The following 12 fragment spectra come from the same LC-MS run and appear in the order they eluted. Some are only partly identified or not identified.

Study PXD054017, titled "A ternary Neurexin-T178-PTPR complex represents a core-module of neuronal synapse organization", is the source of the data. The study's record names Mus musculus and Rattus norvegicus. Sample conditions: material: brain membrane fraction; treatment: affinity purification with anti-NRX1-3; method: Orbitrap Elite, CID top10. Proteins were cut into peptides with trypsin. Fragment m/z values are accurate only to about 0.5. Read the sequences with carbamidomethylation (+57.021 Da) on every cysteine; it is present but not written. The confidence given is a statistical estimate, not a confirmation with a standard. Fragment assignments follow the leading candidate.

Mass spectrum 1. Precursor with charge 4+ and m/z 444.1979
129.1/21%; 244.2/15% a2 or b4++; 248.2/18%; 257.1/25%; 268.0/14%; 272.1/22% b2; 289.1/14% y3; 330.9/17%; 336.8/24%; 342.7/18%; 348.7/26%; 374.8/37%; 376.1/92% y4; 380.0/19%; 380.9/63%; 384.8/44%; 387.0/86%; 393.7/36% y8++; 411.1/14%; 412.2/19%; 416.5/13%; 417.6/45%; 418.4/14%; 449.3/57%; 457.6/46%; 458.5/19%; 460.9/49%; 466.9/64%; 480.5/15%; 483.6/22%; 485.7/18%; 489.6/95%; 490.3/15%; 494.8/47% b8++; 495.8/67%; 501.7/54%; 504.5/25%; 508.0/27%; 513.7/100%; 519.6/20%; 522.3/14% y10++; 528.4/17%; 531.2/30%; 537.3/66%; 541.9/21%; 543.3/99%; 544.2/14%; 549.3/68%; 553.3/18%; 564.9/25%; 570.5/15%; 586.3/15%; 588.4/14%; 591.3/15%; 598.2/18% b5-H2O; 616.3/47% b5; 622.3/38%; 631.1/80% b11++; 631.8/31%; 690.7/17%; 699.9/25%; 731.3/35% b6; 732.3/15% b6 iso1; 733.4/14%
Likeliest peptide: [Gln->pyro-Glu]-QCSKEDKEGTDHSAAK
Match confidence: very strong
Next best: none close
Error: -0.6 ppm
Intensity explained: 20%

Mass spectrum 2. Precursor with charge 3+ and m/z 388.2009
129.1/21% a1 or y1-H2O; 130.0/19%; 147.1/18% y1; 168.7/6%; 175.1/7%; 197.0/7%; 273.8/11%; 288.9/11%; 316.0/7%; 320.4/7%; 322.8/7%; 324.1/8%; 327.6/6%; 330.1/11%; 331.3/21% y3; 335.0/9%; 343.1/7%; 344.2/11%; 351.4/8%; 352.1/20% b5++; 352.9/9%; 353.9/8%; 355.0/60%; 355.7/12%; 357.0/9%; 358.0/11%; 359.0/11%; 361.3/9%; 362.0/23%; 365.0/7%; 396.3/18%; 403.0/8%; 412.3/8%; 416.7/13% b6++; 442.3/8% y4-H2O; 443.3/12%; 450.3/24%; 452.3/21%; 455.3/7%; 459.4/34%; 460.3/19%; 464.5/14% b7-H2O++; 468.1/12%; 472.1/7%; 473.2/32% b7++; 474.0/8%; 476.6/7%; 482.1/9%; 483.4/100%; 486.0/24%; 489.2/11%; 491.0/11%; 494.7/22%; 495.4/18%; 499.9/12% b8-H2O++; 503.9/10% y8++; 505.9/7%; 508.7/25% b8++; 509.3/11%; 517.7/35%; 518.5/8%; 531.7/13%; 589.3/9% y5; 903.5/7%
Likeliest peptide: RKCEEELAK
Match confidence: weak
Next best: RKCEEEIAK - weak
Mass alone cannot separate the I and L versions.

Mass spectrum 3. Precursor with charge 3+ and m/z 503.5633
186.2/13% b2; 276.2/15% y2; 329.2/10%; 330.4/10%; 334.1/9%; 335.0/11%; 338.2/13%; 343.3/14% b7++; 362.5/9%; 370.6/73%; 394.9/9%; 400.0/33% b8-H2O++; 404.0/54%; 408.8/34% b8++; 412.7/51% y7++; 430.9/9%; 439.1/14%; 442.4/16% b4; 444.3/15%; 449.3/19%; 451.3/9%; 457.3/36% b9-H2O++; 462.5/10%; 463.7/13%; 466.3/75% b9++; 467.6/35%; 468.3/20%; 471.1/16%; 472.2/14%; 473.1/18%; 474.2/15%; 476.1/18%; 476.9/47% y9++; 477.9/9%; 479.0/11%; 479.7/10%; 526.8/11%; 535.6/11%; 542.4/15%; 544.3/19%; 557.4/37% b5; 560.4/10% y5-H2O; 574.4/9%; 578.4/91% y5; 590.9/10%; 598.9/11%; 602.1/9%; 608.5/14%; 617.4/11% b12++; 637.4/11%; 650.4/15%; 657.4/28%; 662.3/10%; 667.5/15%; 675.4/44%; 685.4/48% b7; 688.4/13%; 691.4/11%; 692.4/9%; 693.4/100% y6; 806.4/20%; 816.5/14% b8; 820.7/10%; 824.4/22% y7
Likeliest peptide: GKQQDGAMDSSQTR
Match confidence: very strong
Next best: none close
Error: -0.3 ppm
Intensity explained: 47%

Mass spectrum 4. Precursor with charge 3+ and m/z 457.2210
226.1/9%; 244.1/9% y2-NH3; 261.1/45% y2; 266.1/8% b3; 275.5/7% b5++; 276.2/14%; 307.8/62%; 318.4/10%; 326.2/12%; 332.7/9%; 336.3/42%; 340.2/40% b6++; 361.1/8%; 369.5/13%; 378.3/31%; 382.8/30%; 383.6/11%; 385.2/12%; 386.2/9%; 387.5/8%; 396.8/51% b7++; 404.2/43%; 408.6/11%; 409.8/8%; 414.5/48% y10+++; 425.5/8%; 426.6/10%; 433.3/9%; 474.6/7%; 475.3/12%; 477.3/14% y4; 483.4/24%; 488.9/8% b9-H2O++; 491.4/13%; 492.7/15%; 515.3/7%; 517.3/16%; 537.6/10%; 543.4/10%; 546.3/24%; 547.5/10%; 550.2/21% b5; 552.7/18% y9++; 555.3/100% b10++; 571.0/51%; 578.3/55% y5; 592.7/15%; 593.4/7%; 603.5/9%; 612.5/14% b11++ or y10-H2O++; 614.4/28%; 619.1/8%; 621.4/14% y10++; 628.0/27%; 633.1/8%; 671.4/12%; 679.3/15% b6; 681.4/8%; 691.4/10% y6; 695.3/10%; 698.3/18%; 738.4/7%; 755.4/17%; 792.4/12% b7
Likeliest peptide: GAHFHEITTDNK
Match confidence: very strong
Next best: none close
Error: -0.8 ppm
Intensity explained: 40%

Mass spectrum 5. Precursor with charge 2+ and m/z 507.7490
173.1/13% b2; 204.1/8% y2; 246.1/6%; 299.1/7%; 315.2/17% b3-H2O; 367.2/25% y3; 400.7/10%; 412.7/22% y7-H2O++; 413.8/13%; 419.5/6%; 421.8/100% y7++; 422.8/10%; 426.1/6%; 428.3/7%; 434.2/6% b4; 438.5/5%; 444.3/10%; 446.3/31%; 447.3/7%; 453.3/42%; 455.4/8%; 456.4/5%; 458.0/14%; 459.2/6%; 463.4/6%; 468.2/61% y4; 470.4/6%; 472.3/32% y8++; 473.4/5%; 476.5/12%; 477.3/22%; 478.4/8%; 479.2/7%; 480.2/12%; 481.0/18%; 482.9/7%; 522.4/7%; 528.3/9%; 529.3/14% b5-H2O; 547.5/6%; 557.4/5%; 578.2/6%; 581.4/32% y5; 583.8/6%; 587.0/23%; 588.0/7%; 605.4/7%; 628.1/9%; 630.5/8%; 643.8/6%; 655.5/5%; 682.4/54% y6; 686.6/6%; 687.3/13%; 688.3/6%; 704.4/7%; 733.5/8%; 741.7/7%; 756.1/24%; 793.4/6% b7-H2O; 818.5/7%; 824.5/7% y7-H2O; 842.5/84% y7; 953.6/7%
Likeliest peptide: ATCTLTYGK
Match confidence: very strong
Next best: none close
Error: -1.7 ppm
Intensity explained: 50%
Protein match: Disco-interacting protein 2 homolog A (Dip2a, Q8BWT5)

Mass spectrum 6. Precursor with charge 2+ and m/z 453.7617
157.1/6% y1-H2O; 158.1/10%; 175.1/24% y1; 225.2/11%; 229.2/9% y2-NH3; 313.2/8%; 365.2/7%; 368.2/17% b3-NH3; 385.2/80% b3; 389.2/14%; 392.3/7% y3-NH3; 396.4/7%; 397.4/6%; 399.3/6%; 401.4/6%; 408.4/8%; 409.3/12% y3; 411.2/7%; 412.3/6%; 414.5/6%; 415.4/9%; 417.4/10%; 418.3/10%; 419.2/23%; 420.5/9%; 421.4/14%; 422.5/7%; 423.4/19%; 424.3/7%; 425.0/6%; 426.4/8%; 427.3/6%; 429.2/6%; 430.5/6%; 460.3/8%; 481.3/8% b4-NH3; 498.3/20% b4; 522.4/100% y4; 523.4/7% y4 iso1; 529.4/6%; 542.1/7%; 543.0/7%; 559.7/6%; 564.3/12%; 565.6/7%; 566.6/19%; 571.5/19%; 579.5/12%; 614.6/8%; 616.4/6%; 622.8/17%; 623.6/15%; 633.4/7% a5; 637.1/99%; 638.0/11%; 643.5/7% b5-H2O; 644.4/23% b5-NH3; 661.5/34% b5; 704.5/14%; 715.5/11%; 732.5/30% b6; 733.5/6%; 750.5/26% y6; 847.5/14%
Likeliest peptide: RIDLYAR
Match confidence: very strong
Next best: none close
Error: +0.6 ppm
Intensity explained: 43%

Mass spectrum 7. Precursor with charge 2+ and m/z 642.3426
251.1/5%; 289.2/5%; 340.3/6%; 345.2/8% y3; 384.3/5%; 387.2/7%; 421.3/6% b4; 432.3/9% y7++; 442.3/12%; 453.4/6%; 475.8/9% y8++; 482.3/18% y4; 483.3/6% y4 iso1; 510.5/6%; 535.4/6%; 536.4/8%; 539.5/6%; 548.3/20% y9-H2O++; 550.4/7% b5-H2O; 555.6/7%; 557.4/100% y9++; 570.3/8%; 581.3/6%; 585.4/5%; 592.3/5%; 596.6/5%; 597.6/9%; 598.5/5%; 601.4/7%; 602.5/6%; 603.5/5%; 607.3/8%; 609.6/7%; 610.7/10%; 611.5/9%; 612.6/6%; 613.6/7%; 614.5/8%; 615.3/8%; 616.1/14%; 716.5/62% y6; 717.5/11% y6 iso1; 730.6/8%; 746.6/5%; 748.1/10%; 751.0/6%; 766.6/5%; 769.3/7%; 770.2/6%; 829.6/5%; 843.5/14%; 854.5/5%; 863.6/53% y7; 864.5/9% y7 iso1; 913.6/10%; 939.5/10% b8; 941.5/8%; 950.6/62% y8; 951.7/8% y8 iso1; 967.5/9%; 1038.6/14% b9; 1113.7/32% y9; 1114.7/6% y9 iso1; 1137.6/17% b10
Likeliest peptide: GIYSFSFHVVK
Match confidence: very strong
Next best: none close
Error: -0.3 ppm
Intensity explained: 59%

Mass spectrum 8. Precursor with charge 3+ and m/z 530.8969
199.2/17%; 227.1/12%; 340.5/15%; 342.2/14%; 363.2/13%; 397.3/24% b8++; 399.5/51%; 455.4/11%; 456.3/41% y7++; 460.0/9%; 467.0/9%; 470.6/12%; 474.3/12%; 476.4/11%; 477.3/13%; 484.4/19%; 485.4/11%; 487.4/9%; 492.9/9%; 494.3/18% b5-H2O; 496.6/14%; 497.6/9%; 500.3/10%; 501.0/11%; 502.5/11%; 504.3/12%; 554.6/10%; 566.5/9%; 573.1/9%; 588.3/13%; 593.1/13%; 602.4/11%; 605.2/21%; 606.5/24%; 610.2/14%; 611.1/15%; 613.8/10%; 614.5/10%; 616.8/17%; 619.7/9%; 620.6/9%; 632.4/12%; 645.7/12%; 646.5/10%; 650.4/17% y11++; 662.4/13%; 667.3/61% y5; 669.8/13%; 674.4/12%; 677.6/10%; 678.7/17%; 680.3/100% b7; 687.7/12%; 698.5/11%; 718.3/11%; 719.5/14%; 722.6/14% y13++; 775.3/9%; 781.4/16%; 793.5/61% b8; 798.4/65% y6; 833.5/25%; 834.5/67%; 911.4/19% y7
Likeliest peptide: FSGGYPALMDCMNK
Match confidence: strong
Next best: none close
Error: +0.8 ppm
Intensity explained: 35%

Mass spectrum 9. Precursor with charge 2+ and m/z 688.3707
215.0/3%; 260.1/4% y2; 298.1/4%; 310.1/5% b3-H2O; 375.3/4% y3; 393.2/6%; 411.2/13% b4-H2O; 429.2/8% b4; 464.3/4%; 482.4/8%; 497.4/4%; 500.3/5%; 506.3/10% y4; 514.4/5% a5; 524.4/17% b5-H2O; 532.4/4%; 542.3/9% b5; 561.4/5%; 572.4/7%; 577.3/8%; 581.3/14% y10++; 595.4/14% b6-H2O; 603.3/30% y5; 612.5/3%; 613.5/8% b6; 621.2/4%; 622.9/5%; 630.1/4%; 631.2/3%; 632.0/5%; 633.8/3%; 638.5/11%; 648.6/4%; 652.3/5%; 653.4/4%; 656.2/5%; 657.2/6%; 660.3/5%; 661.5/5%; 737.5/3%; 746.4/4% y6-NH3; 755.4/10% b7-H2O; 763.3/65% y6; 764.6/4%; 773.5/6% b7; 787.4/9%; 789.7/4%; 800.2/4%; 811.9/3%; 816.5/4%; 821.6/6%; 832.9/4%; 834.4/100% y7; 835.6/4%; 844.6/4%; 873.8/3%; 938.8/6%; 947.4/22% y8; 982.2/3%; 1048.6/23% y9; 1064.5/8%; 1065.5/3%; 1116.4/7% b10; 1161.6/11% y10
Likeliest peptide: ITLTLACPMDLK
Match confidence: very strong
Next best: none close
Error: +1.3 ppm
Intensity explained: 66%

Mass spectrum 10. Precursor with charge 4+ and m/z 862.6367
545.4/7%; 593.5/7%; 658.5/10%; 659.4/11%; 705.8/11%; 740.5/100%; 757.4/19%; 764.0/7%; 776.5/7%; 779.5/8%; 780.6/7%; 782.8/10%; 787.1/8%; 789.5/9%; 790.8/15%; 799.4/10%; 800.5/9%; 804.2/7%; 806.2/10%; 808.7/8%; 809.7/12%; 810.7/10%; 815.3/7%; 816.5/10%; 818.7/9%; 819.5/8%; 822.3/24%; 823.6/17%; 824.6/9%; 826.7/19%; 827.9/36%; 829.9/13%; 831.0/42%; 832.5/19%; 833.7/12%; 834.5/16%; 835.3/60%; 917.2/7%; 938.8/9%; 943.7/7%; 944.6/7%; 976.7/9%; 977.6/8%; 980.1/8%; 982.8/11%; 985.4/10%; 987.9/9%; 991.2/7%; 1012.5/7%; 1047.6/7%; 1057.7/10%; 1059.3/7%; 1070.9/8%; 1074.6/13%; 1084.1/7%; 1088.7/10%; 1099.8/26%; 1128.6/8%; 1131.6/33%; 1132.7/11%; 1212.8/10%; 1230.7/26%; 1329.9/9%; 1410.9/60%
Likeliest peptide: no confident match

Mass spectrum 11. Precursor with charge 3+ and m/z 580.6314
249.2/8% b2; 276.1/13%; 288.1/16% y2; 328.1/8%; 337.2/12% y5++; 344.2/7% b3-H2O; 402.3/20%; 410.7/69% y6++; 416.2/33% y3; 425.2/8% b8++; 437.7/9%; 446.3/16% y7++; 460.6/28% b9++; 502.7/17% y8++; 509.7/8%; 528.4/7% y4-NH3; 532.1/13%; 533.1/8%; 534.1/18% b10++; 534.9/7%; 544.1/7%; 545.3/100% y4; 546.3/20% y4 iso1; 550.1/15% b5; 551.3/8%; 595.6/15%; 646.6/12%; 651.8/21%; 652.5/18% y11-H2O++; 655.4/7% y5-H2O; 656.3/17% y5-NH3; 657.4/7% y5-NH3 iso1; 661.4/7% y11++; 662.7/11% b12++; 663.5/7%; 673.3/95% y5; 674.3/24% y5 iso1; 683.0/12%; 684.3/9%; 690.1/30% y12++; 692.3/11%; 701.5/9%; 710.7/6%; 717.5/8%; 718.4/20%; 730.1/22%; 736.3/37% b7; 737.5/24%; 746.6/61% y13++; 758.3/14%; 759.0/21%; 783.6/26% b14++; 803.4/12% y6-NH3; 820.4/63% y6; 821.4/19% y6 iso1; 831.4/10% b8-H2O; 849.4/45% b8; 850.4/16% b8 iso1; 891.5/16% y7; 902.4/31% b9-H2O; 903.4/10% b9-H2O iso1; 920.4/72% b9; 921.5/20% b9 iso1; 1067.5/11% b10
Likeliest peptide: FTIGMGELAFQEQLR
Match confidence: very strong
Next best: none close
Error: +0.6 ppm
Intensity explained: 77%

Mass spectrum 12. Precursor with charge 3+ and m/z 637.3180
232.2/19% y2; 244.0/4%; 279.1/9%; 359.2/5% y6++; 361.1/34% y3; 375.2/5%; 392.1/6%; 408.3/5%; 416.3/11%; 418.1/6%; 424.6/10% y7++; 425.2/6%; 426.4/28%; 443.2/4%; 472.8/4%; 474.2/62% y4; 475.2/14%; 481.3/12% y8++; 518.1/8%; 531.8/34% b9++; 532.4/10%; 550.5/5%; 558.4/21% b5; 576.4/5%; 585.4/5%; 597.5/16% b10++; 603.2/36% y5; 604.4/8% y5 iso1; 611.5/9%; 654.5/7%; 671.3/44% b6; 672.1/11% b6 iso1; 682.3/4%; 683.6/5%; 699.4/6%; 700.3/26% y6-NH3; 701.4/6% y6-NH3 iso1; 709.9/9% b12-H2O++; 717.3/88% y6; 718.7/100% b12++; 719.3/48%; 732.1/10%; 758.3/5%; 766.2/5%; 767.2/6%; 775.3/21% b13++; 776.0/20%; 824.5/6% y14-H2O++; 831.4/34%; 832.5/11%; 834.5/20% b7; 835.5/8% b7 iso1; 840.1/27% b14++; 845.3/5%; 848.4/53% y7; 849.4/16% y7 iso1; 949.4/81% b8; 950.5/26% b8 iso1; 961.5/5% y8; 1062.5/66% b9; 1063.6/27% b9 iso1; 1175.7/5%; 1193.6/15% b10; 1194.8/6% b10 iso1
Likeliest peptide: M[Oxidation]PSLIIYDIMNELEGR
Match confidence: very strong
Next best: none close
Error: -0.2 ppm
Intensity explained: 75%
Protein match: Small ribosomal subunit protein mS39 (Ptcd3, Q14C51)